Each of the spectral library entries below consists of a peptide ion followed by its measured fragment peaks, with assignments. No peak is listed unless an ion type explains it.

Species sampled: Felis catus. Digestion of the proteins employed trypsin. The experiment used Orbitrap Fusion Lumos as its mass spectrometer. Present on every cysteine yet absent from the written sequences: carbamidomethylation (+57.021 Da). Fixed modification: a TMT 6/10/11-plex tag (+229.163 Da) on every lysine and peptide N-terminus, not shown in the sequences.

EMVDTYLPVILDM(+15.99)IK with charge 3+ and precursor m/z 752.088
136.075 471 imm. Y
169.133 154 internal PV-CO
197.128 276 internal PV
230.170 228 whole tag
310.211 107 internal LPV
376.156 143 internal LDM(+15.99)
376.276 734 y(1)
489.361 328 y(2)
572.397 270 y(3)-CH4SO
636.394 154 y(3)
687.423 351 y(4)-CH4SO
704.348 270 b(4)
787.386 170 b(5)-H2O
805.397 592 b(5)
864.507 259 y(5)
913.594 150 y(6)-CH4SO
940.469 168 a(6)
950.445 136 b(6)-H2O
968.458 999 b(6)
1081.543 670 b(7)
1109.714 216 y(8)-CH4SO
1277.666 183 b(9)
Match confidence: 99%